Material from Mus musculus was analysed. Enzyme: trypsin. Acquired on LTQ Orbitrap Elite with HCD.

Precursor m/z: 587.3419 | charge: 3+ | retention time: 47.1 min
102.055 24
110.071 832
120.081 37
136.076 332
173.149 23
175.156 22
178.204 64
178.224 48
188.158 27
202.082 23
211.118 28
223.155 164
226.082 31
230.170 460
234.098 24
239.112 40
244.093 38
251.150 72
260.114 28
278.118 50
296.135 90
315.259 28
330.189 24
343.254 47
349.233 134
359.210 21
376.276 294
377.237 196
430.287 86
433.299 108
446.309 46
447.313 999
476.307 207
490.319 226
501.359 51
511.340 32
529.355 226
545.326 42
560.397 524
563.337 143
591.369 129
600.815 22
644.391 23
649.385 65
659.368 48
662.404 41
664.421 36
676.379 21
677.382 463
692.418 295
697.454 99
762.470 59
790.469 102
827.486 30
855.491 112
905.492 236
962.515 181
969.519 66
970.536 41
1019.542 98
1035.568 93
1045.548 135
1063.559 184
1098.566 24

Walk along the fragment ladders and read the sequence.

The precursor's neutral mass is 1759.004 Da, given m/z 587.3419 and charge 3+.

From the C-terminus, the y series, with water plus one proton (19.018) as its origin:
y1 376.276: +357.258 = K(+229.16)
y2 447.313: +71.037 = A
y3 560.397: +113.084 = L/I
y4 697.454: +137.057 = H
Delta mass, final y ion to intact peptide (MH+): 1062.56 = residues not identified by this step

b ladder (N-terminus first), start = proton (1.007):
b1 377.237: +376.230 = F with the terminal +229.16
b2 476.307: +99.070 = V
b3 563.337: +87.030 = S
b4 677.382: +114.045 = N
b5 790.469: +113.087 = L/I
b6 905.492: +115.023 = D
b7 962.515: +57.023 = G
b8 1063.559: +101.044 = T

Matched peptide: (tmt)-FVSNIDGTHIAK(tmt). Calculated mass: 1759.003 Da. The ladders do not distinguish L from I.

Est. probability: 99%
Matched peaks:
ion	m/z
H immonium	110.071
F immonium	120.081
int(SN)	202.082
int(TH-CO)	211.118
int(HI-CO)	223.155
tag ion	230.170
int(TH)	239.112
int(HI)	251.150
int(GTH)	296.135
y4^2+	349.233
y1	376.276
b1	377.237
y2-NH3	430.287
y2	447.313
b2	476.307
b3-H2O	545.326
y3	560.397
b3	563.337
b9^2+	600.815
a4	649.385
b4-H2O	659.368
b4	677.382
y4	697.454
a5	762.470
b5	790.469
b6	905.492
b7	962.515
a8	1035.568
b8-H2O	1045.548
b8	1063.559